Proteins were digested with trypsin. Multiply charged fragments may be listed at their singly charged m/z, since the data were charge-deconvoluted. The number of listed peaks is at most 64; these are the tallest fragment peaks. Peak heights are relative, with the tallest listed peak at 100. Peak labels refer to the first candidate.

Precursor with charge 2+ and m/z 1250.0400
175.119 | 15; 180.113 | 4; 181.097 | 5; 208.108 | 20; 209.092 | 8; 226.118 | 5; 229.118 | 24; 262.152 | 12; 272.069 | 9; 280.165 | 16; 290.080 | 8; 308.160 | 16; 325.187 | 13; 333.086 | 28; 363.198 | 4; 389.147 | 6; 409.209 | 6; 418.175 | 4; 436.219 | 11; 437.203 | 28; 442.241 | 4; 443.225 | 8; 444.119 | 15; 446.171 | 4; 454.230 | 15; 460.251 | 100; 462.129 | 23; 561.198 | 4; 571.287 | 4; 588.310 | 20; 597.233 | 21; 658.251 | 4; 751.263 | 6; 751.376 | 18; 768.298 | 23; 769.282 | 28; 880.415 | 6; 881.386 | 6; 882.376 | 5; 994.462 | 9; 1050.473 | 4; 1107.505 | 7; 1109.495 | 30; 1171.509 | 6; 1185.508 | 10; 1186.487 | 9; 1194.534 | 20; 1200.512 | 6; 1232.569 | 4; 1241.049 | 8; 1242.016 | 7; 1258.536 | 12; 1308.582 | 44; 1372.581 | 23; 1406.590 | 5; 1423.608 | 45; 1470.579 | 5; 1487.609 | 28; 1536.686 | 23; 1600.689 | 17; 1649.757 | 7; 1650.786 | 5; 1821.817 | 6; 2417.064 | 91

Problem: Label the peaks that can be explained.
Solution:
460.25 y4
1423.61 y13-CH4SO
1308.58 y12-CH4SO
1109.50 b10-H2O
769.28 b7-NH3
333.09 C[+57.0215]GD internal
437.20 b4-NH3
1487.61 y13
229.12 VE internal
1372.58 y12
1536.69 y14-CH4SO
768.30 b7-H2O
462.13 EC[+57.0215]GD internal
597.23 b5-NH3
208.11 b2-H2O
588.31 y5
1194.53 y11-CH4SO
751.38 y6
1600.69 y14
308.16 b3-NH3
175.12 y1
454.23 b4
325.19 b3
262.15 y2
1258.54 y11
436.22 b4-H2O
994.46 b9-H2O
272.07 EC[+57.0215]-H2O internal
209.09 b2-NH3
290.08 EC[+57.0215] internal
443.23 y4-NH3
1107.51 y10-CH4SO
389.15 VEC[+57.0215] internal
880.42 y7
1821.82 y17-CH4SO
881.39 b8-H2O
1171.51 y10
1470.58 y13-NH3
226.12 b2
658.25 PVEC[+57.0215]GD internal
446.17 VEC[+57.0215]G internal
571.29 y5-NH3
442.24 y4-H2O
363.20 y3

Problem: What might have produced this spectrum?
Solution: QPVEC[+57.0215]GDILN[+0.9840]NSGSM[+15.9949]EYQPTSR
Estimated confidence: 0.98

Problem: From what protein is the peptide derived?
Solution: Signal transducer and activator of transcription (LOC126910632, A0A9R0E0D9, Spodoptera frugiperda), residues 388 to 409 (shared; other genes: 3).

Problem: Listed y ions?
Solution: y1, y2, y3, y4, y5, y6, y7, y10, y11, y12, y13 and y14.

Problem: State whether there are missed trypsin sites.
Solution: Count: 0.

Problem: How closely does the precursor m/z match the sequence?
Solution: The theoretical m/z is 1250.0418, which gives an error of -1.4 ppm.